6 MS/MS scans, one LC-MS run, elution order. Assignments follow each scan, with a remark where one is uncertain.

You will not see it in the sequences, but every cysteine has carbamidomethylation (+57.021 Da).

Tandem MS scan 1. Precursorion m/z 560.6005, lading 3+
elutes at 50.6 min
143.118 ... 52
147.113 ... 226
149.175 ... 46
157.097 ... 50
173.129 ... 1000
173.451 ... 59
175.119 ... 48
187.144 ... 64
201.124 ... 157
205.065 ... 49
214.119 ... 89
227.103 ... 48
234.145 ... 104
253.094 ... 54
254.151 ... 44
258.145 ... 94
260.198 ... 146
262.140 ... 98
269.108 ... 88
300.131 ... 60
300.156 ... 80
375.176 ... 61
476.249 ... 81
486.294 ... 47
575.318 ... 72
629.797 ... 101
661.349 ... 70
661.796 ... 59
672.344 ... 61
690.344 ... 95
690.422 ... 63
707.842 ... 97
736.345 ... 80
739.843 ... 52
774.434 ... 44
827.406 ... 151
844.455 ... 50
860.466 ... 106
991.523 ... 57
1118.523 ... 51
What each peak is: 147.11 is y1+ +K | 234.15 is y2+ +S | 476.25 is y4+ +NQ | 575.32 is y5+ +V | 690.34 is y6+ +D | 827.41 is y7+ +H | 1118.52 is y9+ +YQ | 661.80 is y11++ +GM(ox) | 739.84 is y13++ +GV | 201.12 is b2+ +SI | 258.15 is b3+ +G | 629.80 is y11-CH4SO++ | 707.84 is y13-CH4SO++ | 173.13 is a2+ | 157.10 is int. GV | 205.07 is int. GM(ox) | 214.12 is int. VN | 253.09 is int. HD
Proposed peptide: SIGVGM(ox)YQHDVNQSK at M+1
Estimated probability: 99%
Could also be: none close

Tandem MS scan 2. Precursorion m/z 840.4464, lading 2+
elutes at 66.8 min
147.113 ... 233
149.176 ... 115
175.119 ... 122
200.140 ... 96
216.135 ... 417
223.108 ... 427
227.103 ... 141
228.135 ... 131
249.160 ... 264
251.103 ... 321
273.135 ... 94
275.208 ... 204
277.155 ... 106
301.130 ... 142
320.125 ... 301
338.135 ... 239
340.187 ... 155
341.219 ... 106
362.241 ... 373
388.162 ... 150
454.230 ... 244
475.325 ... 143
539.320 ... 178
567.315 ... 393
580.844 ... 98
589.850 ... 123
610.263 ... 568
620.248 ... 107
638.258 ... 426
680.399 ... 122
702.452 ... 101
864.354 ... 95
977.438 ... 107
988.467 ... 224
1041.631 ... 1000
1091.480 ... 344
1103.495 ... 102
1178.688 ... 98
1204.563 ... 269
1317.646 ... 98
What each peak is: 147.11 is y1+ +K | 275.21 is y2+ +K | 362.24 is y3+ +S | 475.33 is y4+ +I | 702.45 is y6+ +NL | 1041.63 is y9+ +PEI | 1178.69 is y10+ +H | 589.85 is y10++ | 251.10 is b2+ +SY | 338.14 is b3+ +S | 638.26 is b5+ +YH | 864.35 is b7+ +PE | 977.44 is b8+ +I | 1091.48 is b9+ +N | 1204.56 is b10+ +L | 1317.65 is b11+ +I | 580.84 is y10-H2O++ | 320.13 is b3-H2O+ | 620.25 is b5-H2O+ | 223.11 is a2+ | 610.26 is a5+ | 200.14 is int. IN-CO | 216.14 is int. SK | 227.10 is int. PE | 228.14 is int. IN | 273.14 is int. YH-CO | 301.13 is int. YH | 340.19 is int. PEI | 341.22 is int. INL | 388.16 is int. SYH | 454.23 is int. PEIN | 567.32 is int. PEINL | 680.40 is int. PEINLI
Proposed peptide: SYSYHPEINLISKK at M+1
Estimated probability: 99%
Could also be: none close

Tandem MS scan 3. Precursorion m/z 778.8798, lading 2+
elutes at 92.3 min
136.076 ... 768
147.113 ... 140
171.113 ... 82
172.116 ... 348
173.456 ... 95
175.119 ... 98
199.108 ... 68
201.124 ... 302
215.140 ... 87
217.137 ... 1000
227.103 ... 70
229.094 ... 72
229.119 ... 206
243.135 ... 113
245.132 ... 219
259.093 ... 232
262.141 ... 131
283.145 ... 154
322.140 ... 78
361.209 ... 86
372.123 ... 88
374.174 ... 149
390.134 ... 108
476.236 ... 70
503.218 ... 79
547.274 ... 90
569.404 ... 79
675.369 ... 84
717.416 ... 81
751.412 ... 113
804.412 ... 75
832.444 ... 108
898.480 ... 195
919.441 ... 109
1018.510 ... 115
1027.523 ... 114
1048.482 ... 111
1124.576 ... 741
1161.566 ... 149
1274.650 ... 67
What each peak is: 147.11 is y1+ +K | 717.42 is y7+ | 832.44 is y8+ +N(deam) | 1018.51 is y10+ +GE | 229.12 is b2+ +EV | 374.17 is b3-H2O+ | 201.12 is a2+ | 136.08 is imm(Y)
Proposed peptide: EVYFGEN(deam)GLAELSK
Estimated probability: 80%
Could also be: none close

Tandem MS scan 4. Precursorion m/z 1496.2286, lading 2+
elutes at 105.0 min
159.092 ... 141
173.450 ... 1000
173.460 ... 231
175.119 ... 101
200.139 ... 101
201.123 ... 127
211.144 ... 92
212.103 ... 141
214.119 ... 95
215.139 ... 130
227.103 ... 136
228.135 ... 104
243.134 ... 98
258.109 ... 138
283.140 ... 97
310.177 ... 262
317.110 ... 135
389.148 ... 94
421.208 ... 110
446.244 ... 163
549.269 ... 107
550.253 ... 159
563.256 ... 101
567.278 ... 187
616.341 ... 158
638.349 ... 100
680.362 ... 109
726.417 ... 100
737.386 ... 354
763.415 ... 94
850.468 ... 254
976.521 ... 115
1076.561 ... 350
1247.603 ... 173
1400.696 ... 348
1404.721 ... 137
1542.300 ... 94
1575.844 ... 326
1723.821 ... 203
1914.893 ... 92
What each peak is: 310.18 is y2+ +YK | 567.28 is y4+ +QE | 680.36 is y5+ +L | 737.39 is y6+ +G | 850.47 is y7+ +L | 1076.56 is y9+ +PE | 563.26 is b4+ | 1247.60 is b10+ | 1914.89 is b15+ | 421.21 is y3-H2O+ | 549.27 is y4-H2O+ | 550.25 is y4-NH3+ | 638.35 is int. PELGLQ
Proposed peptide: YRNELTNLNEYLYNNPELGLQEYK at M+1
Estimated probability: 90%
Could also be: none close

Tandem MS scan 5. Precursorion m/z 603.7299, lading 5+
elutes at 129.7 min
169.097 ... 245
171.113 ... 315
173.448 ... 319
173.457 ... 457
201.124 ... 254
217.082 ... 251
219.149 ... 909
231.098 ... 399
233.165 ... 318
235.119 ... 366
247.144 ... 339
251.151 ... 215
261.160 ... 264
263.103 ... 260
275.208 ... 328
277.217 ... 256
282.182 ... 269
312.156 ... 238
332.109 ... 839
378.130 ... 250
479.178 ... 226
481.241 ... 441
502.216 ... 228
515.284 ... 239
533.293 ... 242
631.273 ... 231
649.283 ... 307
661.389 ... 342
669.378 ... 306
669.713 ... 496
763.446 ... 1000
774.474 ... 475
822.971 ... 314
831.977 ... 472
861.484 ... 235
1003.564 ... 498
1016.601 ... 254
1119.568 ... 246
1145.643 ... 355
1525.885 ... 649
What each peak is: 275.21 is y2+ +KK | 533.29 is y4+ +EE | 661.39 is y5+ +K | 774.47 is y6+ +L | 1016.60 is y8+ +EI | 1145.64 is y9+ +E | 1525.89 is y13+ | 763.45 is y13++ | 831.98 is y14++ +H | 1003.56 is y17++ +TEI | 669.38 is y17+++ | 171.11 is b2+ +AV | 502.22 is b5+ +TDD | 649.28 is b6+ +F | 515.28 is y4-H2O+ | 822.97 is y14-H2O++ | 631.27 is b6-H2O+ | 169.10 is int. PA | 201.12 is int. VT | 217.08 is int. TD | 219.15 is int. FV-CO | 231.10 is int. TE | 233.17 is int. FL-CO | 235.12 is int. HP | 247.14 is int. FV | 251.15 is int. IH | 261.16 is int. FL | 263.10 is int. DF | 282.18 is int. PAL | 332.11 is int. TDD | 378.13 is int. DDF | 479.18 is int. TDDF | 481.24 is int. TEIH | 669.71 is y17+++ 13C
Proposed peptide: AVTDDFLFVTEIHPALVEEILKEEKK at M+1
Estimated probability: 90%
Could also be: none close

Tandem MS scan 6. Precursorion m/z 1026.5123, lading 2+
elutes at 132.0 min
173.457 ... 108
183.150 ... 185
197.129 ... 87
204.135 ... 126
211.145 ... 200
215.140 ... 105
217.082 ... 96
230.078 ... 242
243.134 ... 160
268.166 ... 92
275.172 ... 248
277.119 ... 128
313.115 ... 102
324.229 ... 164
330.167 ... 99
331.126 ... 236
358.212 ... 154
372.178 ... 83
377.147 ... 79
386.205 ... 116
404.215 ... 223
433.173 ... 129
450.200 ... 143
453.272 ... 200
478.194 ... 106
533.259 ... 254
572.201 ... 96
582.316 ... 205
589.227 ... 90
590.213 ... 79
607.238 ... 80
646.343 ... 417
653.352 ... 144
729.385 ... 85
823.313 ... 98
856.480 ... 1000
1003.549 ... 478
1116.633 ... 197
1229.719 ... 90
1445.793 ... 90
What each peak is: 204.14 is y2+ +GK | 275.17 is y3+ +A | 404.22 is y4+ +E | 533.26 is y5+ +E | 646.34 is y6+ +L | 856.48 is y8+ +PI | 1003.55 is y9+ +F | 1116.63 is y10+ +L | 1229.72 is y11+ +L | 1445.79 is y13+ +TD | 217.08 is b2+ +TN(deam) | 331.13 is b3+ +N | 478.19 is b4+ +F | 607.24 is b5+ +E | 823.31 is b7+ +TD | 386.21 is y4-H2O+ | 313.12 is b3-H2O+ | 589.23 is b5-H2O+ | 590.21 is b5-NH3+ | 450.20 is a4+ | 183.15 is int. PI-CO | 211.15 is int. PI | 215.14 is int. LE-CO | 230.08 is int. N(deam)N | 243.13 is int. LE | 277.12 is int. FE | 324.23 is int. PIL | 330.17 is int. TDL | 358.21 is int. LFP | 372.18 is int. LEE | 377.15 is int. N(deam)NF | 453.27 is int. PILE | 582.32 is int. PILEE | 653.35 is int. PILEEA
Proposed peptide: TN(deam)NFETDLLFPILEEAGK
Estimated probability: 95%
Could also be: none close

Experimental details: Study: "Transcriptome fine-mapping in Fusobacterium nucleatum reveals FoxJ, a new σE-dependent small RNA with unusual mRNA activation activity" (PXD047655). The biological source of the sample is Fusobacterium nucleatum subsp. nucleatum ATCC 23726. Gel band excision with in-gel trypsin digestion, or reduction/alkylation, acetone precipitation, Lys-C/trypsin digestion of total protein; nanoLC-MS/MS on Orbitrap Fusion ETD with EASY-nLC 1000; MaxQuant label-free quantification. Recorded for this sample: strain: ATCC 23726; material: cells; genome: NZ_CP028109.1. The digestion used trypsin. Instrument: Orbitrap Fusion (fragmentation by HCD).